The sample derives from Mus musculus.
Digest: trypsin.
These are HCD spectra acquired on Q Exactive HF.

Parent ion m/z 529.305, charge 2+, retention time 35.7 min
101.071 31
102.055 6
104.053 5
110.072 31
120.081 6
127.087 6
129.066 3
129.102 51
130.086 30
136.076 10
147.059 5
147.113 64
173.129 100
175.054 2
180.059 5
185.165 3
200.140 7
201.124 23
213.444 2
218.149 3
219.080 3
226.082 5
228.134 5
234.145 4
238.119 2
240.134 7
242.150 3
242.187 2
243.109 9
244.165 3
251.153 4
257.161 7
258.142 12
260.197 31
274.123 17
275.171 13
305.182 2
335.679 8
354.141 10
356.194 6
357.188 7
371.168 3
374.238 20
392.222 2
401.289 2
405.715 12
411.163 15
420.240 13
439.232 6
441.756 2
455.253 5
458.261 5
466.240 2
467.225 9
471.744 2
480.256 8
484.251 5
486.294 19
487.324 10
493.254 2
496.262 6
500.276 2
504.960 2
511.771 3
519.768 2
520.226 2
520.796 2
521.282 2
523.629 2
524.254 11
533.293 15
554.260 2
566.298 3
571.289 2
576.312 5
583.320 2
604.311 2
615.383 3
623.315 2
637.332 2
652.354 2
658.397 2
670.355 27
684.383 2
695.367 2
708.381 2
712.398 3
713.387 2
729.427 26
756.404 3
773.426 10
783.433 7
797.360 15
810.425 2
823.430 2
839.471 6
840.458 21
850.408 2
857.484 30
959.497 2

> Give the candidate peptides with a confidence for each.
SLQNQIVQK
Match confidence: 99%
Also possible: none

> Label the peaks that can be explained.
a2 173.129
y1 147.113
y1-H2O 129.102
Imm-Q 101.071
y1-NH3 130.086
y7 857.484
y6 729.427
b2 201.124
y7-NH3 840.458
y3 374.238
y2 275.171
y2-NH3 258.142
y4 487.324
y2-H2O 257.161
b7 783.433
internal LQN 356.194
internal LQNQ 484.251
internal QNQ 371.168
y6-NH3 712.398
y5 615.383
y4(2+) 244.165
b5-NH3 554.260
b5 571.289
parent-NH3(2+) 520.796

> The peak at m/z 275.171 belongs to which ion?
The signal at m/z 275.171 is annotated y2: the last 2 residues (QK), charge 1+.

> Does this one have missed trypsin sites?
No missed sites.

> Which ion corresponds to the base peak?
m/z 173.129 corresponds to a2, i.e. the first 2 residues (SL), charge 1+, minus CO.

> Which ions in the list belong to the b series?
b2, b5 and b7.